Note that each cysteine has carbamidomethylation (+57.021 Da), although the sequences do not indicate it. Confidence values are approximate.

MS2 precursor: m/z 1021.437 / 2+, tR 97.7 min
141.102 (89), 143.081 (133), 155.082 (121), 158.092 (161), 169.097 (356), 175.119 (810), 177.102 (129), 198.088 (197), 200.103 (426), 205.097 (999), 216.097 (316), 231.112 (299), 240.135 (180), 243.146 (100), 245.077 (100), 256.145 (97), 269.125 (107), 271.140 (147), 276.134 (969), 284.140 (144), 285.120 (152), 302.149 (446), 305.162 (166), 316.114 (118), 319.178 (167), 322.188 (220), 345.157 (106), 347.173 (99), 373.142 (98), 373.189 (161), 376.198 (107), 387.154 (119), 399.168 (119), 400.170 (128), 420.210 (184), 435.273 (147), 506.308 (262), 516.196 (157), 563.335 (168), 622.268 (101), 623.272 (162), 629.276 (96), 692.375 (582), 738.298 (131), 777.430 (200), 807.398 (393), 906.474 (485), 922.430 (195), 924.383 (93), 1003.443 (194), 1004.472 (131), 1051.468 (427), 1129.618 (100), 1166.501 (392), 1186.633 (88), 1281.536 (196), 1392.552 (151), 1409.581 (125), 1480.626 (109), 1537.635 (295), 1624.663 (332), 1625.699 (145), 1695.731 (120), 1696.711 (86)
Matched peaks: AA internal at 143.081 | y1-NH3 at 158.092 | y1 at 175.119 | a2 at 177.102 | ASG-H2O internal at 198.088 | AQ internal at 200.103 | b2 at 205.097 | ASG internal at 216.097 | DE internal at 245.077 | GAAA internal at 271.140 | b3 at 276.134 | y2-NH3 at 305.162 | a4 at 319.178 | y2 at 322.188 | b4 at 347.173 | y3 at 435.273 | y4 at 563.335 | y5 at 692.375 | y6 at 807.398 | y7 at 922.430 | y8 at 1051.468 | y9 at 1166.501 | y10 at 1281.536 | y11-NH3 at 1392.552 | y11 at 1409.581 | y12 at 1480.626 | y13 at 1537.635 | y14 at 1624.663 | y15 at 1695.731
Rank 1: FGAAASGAQDDEDDEQLFR
Estimated confidence: 99%
Next best: -
Modifications: none
Theoretical neutral mass: 2040.8661 Da
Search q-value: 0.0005
Protein match: Uncharacterized protein (CHLRE_01g009850v5, A0A2K3E5B7)
Location: 447-465
Taxon: Chlamydomonas reinhardtii
Order not shown by the fragments: F1-G2

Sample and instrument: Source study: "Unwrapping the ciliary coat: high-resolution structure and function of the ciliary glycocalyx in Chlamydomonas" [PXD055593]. Organism(s): Chlamydomonas reinhardtii. The study characterises the ciliary glycocalyx of Chlamydomonas reinhardtii, whose main component is the mucin-like glycoprotein FMG1B, using cryo-EM, cryo-ET and proteomics, and compares wild type with fmg1b and fmg1a-fmg1b mutants. The runs deposited here are in-source CID LC-MS/MS analyses of isolated cilia from the wild-type strain, used to identify N-glycosites of FMG1B. The sample: strain: M32; genotype: wild type; material: isolated cilia. Proteolysis: trypsin. Mass spectrometer: Q Exactive HF. Fragmentation method: HCD.